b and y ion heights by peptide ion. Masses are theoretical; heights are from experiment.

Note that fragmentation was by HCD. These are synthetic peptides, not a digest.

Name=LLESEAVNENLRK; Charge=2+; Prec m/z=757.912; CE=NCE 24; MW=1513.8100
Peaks
147.113 : 9 <y1>;
227.175 : 54 <b2>;
303.214 : 16 <y2>;
356.218 : 26 <b3>;
416.298 : 7 <y3>;
443.250 : 13 <b4>;
530.341 : 18 <y4>;
572.293 : 18 <b5>;
580.307 : 58 <y10²⁺>;
643.330 : 20 <b6>;
644.828 : 100 <y11²⁺>;
659.383 : 17 <y5>;
684.859 : 14 <b12²⁺>;
701.370 : 46 <y12²⁺>;
742.398 : 18 <b7>;
773.426 : 74 <y6>;
856.441 : 6 <b8>;
872.495 : 33 <y7>;
943.532 : 54 <y8>;
985.484 : 6 <b9>;
1072.575 : 25 <y9>;
1159.607 : 51 <y10>;
1212.611 : 6 <b11>;
1288.649 : 54 <y11>;
1368.712 : 6 <b12>

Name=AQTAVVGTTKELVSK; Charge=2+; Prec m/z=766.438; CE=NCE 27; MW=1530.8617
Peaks
147.113 : 11 <y1>;
200.103 : 42 <b2>;
234.145 : 38 <y2>;
301.151 : 20 <b3>;
333.213 : 10 <y3>;
372.188 : 30 <b4>;
446.297 : 9 <y4>;
471.256 : 36 <b5>;
531.314 : 6 <y10²⁺>;
570.325 : 12 <b6>;
575.340 : 9 <y5>;
580.848 : 9 <y11²⁺>;
600.335 : 3 <b12²⁺>;
616.366 : 17 <y12²⁺>;
627.346 : 2 <b7>;
666.890 : 54 <y13²⁺>;
703.435 : 6 <y6>;
730.920 : 6 <y14²⁺>;
804.483 : 8 <y7>;
905.530 : 14 <y8>;
957.536 : 2 <b10>;
962.552 : 91 <y9>;
1061.620 : 100 <y10>;
1086.579 : 6 <b11>;
1160.688 : 35 <y11>;
1199.663 : 10 <b12>;
1231.726 : 18 <y12>;
1298.731 : 15 <b13>;
1332.773 : 39 <y13>;
1385.763 : 3 <b14>

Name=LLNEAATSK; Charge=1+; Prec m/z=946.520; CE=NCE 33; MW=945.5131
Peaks
147.113 : 19 <y1>;
227.175 : 33 <b2>;
234.145 : 57 <y2>;
335.193 : 89 <y3>;
341.218 : 47 <b3>;
406.230 : 97 <y4>;
470.261 : 46 <b4>;
477.267 : 100 <y5>;
541.298 : 42 <b5>;
606.309 : 24 <y6>;
612.335 : 27 <b6>;
720.352 : 59 <y7>;
833.436 : 18 <y8>

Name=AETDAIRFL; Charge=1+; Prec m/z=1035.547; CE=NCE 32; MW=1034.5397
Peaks
279.170 : 6 <y2>;
417.162 : 9 <b4>;
435.271 : 13 <y3>;
488.199 : 33 <b5>;
548.355 : 8 <y4>;
601.283 : 11 <b6>;
619.393 : 100 <y5>;
757.384 : 38 <b7>;
835.467 : 36 <y7>;
904.452 : 14 <b8>

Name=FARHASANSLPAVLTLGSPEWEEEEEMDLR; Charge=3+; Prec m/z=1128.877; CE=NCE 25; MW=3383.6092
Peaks
175.119 : 20 <y1>;
288.203 : 42 <y2>;
528.273 : 18 <b10²⁺>;
576.799 : 12 <b11²⁺>;
612.318 : 62 <b12²⁺>;
661.852 : 100 <b13²⁺>;
663.313 : 14 <y5>;
718.394 : 48 <b14²⁺>;
768.918 : 65 <b15²⁺>;
796.333 : 60 <y12²⁺>;
825.460 : 26 <b16²⁺>;
839.849 : 21 <y13²⁺>;
853.970 : 52 <b17²⁺>;
897.487 : 41 <b18²⁺>;
921.398 : 14 <y7>;
1055.538 : 93 <b10>;
1179.483 : 15 <y9>;
1223.628 : 13 <b12>;
1322.696 : 17 <b13>;
1591.658 : 66 <y12>;
1678.690 : 27 <y13>;
1735.712 : 51 <y14>;
1848.796 : 14 <y15>;
1949.843 : 15 <y16>

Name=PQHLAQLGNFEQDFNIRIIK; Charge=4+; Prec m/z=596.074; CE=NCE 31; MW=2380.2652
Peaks
147.113 : 28 <y1>;
187.144 : 6 <y3²⁺>;
226.119 : 10 <b2>;
238.634 : 10 <b4²⁺>;
260.197 : 11 <y2>;
274.153 : 17 <b5²⁺>;
338.182 : 94 <b6²⁺>;
363.178 : 35 <b3>;
373.281 : 4 <y3>;
394.724 : 11 <b7²⁺>;
423.235 : 8 <b8²⁺>;
452.292 : 6 <y7²⁺>;
474.930 : 3 <y11³⁺>;
476.262 : 23 <b4>;
480.257 : 13 <b9²⁺>;
509.806 : 12 <y8²⁺>;
529.382 : 13 <y4>;
547.299 : 51 <b5>;
553.791 : 7 <b10²⁺>;
569.646 : 3 <y14³⁺>;
573.835 : 36 <y9²⁺>;
638.356 : 49 <y10²⁺>;
675.357 : 69 <b6>;
711.891 : 49 <y11²⁺>;
768.912 : 40 <y12²⁺>;
788.441 : 23 <b7>;
797.423 : 100 <y13²⁺>;
845.463 : 28 <b8>;
853.965 : 37 <y14²⁺>;
903.577 : 12 <y7>;
917.994 : 5 <y15²⁺>;
959.506 : 9 <b9>;
1018.604 : 13 <y8>;
1146.663 : 12 <y9>

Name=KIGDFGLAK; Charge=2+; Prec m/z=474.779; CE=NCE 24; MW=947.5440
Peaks
147.113 : 13 <y1>;
218.150 : 10 <y2>;
242.186 : 10 <b2>;
299.208 : 1 <b3>;
331.234 : 1 <y3>;
366.208 : 1 <b7²⁺>;
388.255 : 3 <y4>;
410.732 : 2 <y8²⁺>;
414.235 : 14 <b4>;
535.324 : 25 <y5>;
618.325 : 3 <b6>;
650.351 : 3 <y6>;
707.372 : 100 <y7>;
731.409 : 11 <b7>;
802.446 : 18 <b8>;
820.456 : 83 <y8>

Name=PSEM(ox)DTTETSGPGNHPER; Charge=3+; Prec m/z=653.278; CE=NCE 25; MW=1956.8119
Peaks
175.119 : 27 <y1>;
185.092 : 32 <b2>;
269.640 : 18 <y4²⁺>;
314.135 : 17 <b3>;
401.214 : 88 <y3>;
403.699 : 100 <y7²⁺>;
432.210 : 88 <y8²⁺>;
475.726 : 54 <y9²⁺>;
526.249 : 41 <y10²⁺>;
538.273 : 24 <y4>;
576.197 : 21 <b5>;
641.295 : 32 <y12²⁺>;
691.818 : 54 <y13²⁺>;
749.332 : 46 <y14²⁺>;
779.310 : 48 <b15²⁺>;
806.390 : 85 <y7>;
822.850 : 33 <y15²⁺>;
863.412 : 44 <y8>;
887.371 : 67 <y16²⁺>;
907.335 : 36 <b8>;
930.887 : 99 <y17²⁺>;
950.444 : 27 <y9>;
1051.492 : 18 <y10>

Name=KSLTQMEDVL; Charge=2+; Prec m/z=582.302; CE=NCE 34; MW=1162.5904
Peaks
132.102 : 79 <y1>;
216.134 : 3 <b2>;
231.170 : 16 <y2>;
279.666 : 1 <b5²⁺>;
329.218 : 9 <b3>;
345.186 : 1 <b6²⁺>;
409.707 : 2 <b7²⁺>;
430.266 : 8 <b4>;
467.221 : 4 <b8²⁺>;
558.325 : 19 <b5>;
689.365 : 18 <b6>;
818.408 : 12 <b7>;
933.435 : 100 <b8>;
1032.503 : 17 <b9>

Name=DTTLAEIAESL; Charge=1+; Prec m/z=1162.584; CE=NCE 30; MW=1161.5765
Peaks
318.130 : 17 <b3>;
431.214 : 32 <b4>;
502.251 : 66 <b5>;
631.293 : 100 <b6>;
744.377 : 27 <b7>;
815.415 : 16 <b8>

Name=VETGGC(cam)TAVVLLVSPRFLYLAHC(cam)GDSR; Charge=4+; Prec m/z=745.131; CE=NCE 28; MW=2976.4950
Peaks
175.119 : 7 <y1>;
229.118 : 100 <b2>;
262.151 : 55 <y2>;
330.166 : 19 <b3>;
366.148 : 11 <y6²⁺>;
401.667 : 3 <y7²⁺>;
444.209 : 3 <b5>;
594.230 : 6 <y5>;
630.993 : 5 <y16³⁺>;
668.688 : 8 <y17³⁺>;
701.710 : 17 <y18³⁺>;
731.289 : 4 <y6>;
734.733 : 19 <y19³⁺>;
758.412 : 14 <y20³⁺>;
792.095 : 23 <y21³⁺>;
796.394 : 11 <y13²⁺>;
839.910 : 24 <y14²⁺>;
845.438 : 9 <y22³⁺>;
864.446 : 14 <y23³⁺>;
883.453 : 21 <y24³⁺>;
889.444 : 24 <y15²⁺>;
917.135 : 39 <y25³⁺>;
945.986 : 27 <y16²⁺>;
1002.528 : 31 <y17²⁺>;
1052.062 : 38 <y18²⁺>;
1101.596 : 17 <y19²⁺>;
1137.115 : 11 <y20²⁺>

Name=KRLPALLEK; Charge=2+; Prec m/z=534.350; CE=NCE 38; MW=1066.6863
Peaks
147.113 : 76 <y1>;
276.155 : 9 <y2>;
340.234 : 11 <b6²⁺>;
389.239 : 10 <y3>;
502.324 : 100 <y4>;
566.377 : 12 <b5>;
679.461 : 38 <b6>;
792.545 : 15 <b7>;
921.588 : 11 <b8>

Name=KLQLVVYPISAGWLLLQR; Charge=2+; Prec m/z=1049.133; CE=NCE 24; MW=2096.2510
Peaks
175.119 : 9 <y1>;
303.178 : 3 <y2>;
370.245 : 4 <b3>;
416.262 : 5 <y3>;
483.329 : 19 <b4>;
529.346 : 3 <y4>;
582.397 : 58 <b5>;
681.466 : 76 <b6>;
844.529 : 100 <b7>;
885.531 : 12 <y7>;
956.568 : 9 <y8>;
985.085 : 5 <y17²⁺>;
1043.600 : 12 <y9>;
1054.666 : 9 <b9>;
1156.684 : 4 <y10>;
1212.735 : 4 <b11>;
1253.736 : 97 <y11>;
1416.800 : 58 <y12>;
1515.868 : 34 <y13>;
1614.937 : 11 <y14>